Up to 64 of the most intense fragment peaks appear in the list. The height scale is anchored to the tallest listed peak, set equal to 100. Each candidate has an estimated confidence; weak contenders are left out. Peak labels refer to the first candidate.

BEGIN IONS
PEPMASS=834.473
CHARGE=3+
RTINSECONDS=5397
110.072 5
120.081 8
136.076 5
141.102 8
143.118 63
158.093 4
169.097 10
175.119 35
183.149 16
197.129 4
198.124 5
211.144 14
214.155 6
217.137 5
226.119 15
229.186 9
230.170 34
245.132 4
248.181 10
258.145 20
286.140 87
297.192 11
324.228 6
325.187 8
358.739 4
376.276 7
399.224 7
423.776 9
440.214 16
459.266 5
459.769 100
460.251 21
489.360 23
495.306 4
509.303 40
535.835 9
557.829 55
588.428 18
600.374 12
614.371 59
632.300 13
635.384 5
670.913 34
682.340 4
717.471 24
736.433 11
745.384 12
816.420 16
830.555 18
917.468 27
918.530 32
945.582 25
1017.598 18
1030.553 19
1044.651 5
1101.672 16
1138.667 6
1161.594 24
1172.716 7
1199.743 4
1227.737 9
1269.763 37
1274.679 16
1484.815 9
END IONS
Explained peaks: 158.093 y1-NH3 | 175.119 y1 | 183.149 PI-CO internal | 197.129 VP internal | 211.144 PI internal | 217.137 IM-CO internal | 230.170 whole tag | 245.132 IM internal | 286.140 LGD internal | 324.228 PII internal | 358.739 b2^2+ | 459.266 IMLT internal | 459.769 b4^2+ | 460.251 y4 | 509.303 b5^2+ | 557.829 b6^2+ | 614.371 b7^2+ | 632.300 y6 | 670.913 b8^2+ | 736.433 b9^2+ | 745.384 y7 | 816.420 y8 | 917.468 y9 | 918.530 b4 | 1017.598 b5 | 1030.553 y10 | 1161.594 y11 | 1199.743 a7 | 1227.737 b7 | 1274.679 y12 | 1484.815 y14
Possible sequences:
1. (+229.16)-K(+229.16)ESDVPIIMLTALGDVADR (99%)
Modified residues: a TMT 6/10/11-plex tag on the N-terminus and a TMT 6/10/11-plex tag on K1
Calculated mass: 2500.3977 Da
Bond coverage: 13 of 18
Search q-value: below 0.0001
Precursor neutral mass: 2500.397 Da

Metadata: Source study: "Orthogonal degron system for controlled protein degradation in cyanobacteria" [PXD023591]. The sample derives from Synechococcus elongatus PCC 7942 = FACHB-805. Experimental condition: strain: PCC 7942; method: TMT labelling, nanoLC-MS/MS Q Exactive HF-X, HCD DDA; mixed conditions: uninduced, 2 h induced, 4 h induced degron system (3 replicates each). Cleaved with trypsin.